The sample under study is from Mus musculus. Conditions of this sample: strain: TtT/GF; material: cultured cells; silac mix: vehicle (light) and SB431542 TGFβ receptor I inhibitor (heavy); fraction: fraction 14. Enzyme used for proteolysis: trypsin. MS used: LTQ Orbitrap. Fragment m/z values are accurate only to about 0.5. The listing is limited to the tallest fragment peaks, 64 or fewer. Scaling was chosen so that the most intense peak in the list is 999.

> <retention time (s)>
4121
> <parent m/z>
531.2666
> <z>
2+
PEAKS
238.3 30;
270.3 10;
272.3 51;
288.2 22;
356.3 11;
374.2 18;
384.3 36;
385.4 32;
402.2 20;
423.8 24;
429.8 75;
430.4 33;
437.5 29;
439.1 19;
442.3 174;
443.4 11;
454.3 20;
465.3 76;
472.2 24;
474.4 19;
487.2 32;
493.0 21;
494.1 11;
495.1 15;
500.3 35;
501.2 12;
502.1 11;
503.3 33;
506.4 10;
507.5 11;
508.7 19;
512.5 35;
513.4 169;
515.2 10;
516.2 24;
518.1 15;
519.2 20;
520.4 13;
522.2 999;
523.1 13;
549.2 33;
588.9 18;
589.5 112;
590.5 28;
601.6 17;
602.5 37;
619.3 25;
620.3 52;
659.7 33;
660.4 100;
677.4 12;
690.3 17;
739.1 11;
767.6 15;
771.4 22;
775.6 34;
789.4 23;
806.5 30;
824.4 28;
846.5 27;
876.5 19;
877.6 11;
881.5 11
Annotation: y2 at 238.3 | y4 at 442.3 | y5 at 513.4 | y6 at 660.4 | y7 at 846.5 | y7++ at 423.8 | b5 at 549.2 | b6 at 620.3 | b8 at 824.4 | b4-H2O at 384.3 | b8-H2O at 806.5 | p-H2O++ at 522.2 | y4 iso1 at 443.4
Best match: GGTWFAGFGR[Label:13C(6)] [confident]
Elemental formula: C44[13C]6H66N14O12
Calculated mass: 1060.5186 Da
Error: +0.1 ppm
Explained intensity: 58%
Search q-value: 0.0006
From protein: NADH dehydrogenase [ubiquinone] flavoprotein 1, mitochondrial (Ndufv1, Q91YT0)
Location: 258-267
Order not shown by the fragments: G1-T3, G7-F8, G9-R10